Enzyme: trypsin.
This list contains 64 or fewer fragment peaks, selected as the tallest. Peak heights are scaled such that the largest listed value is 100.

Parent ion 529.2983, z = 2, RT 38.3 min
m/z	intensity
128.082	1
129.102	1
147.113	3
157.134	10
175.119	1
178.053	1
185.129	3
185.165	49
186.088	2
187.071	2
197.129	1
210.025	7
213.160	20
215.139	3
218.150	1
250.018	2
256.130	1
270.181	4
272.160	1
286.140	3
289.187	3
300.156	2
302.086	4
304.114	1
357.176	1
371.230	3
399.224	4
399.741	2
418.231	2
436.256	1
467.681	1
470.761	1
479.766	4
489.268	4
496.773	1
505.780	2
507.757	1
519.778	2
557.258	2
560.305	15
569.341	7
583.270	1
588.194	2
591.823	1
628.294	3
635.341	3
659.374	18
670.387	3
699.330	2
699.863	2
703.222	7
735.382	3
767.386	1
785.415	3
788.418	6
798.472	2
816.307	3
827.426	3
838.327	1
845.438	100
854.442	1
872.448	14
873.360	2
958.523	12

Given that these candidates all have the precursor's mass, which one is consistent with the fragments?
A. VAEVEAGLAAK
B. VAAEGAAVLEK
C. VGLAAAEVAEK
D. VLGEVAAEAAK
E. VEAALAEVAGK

Answer: D

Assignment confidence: secure, 99%
Assigned peaks: 147.11 (y1), 218.15 (y2), 289.19 (y3), 418.23 (y4), 489.27 (y5), 560.31 (y6), 659.37 (y7), 788.42 (y8), 845.44 (y9), 958.52 (y10), 479.77 (y10^2), 213.16 (b2), 270.18 (b3), 399.22 (b4), 129.10 (y1-18), 272.16 (y3-17), 827.43 (y9-18), 470.76 (y10-18^2), 185.17 (a2), 371.23 (a4), 187.07 (int. GE), 286.14 (int. GEV), 300.16 (int. LGE), 357.18 (int. GEVA)
Apparently also in the isolation window: AISDTPLSPR, charge 2, m/z 528.79; its peaks: 175.12 (y1), 185.13 (b2), 569.34 (y5), 670.39 (y6), 785.42 (y7), 872.45 (y8)